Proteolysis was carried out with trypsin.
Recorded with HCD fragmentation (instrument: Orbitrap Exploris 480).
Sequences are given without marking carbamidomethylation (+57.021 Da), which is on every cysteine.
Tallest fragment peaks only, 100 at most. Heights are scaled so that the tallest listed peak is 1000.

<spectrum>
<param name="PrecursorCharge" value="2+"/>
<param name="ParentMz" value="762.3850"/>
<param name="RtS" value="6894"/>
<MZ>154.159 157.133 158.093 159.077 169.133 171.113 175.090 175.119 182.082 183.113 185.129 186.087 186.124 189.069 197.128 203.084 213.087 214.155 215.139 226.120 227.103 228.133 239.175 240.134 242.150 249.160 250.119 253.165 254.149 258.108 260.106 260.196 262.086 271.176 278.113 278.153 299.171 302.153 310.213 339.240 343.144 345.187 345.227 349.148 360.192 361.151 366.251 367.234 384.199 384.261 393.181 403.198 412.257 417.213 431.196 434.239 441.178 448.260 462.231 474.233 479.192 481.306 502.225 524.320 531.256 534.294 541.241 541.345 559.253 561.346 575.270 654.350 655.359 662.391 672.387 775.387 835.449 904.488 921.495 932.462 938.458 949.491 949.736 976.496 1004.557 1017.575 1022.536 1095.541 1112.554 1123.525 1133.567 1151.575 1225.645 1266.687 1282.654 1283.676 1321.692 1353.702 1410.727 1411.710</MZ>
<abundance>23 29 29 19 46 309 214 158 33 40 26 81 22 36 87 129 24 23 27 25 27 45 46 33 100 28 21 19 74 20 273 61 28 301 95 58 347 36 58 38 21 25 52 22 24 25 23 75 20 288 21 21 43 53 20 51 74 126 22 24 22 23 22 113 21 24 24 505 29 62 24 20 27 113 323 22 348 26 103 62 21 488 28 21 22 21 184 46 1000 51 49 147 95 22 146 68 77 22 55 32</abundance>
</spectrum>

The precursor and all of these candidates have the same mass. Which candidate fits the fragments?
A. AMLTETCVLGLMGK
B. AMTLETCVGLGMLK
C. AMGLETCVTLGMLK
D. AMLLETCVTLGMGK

(C)
Matched b and y ions per candidate: 4 for A, 6 for B, 11 for C and 2 for D.

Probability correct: 0.99
Peaks accounted for: a2 (175.09) | b2 (203.08) | b3 (260.11) | y2 (260.20) | y4 (448.26) | b5 (502.23) | y5 (561.35) | y6 (662.39) | y8 (921.50) | y9 (1022.54) | y10-18 (1133.57) | y10 (1151.58) | y12 (1321.69)
Likely also present: LGAGIYNYMPVGLR (2+), giving b2 (171.11) | y1 (175.12) | b3 (242.15) | b4 (299.17) | y3 (345.23) | b5 (412.26) | y5 (541.35) | y6 (672.39) | y7 (835.45) | y8 (949.49) | y9 (1112.55) | y10 (1225.65) | y11 (1282.65) | y12 (1353.70) | y13 (1410.73)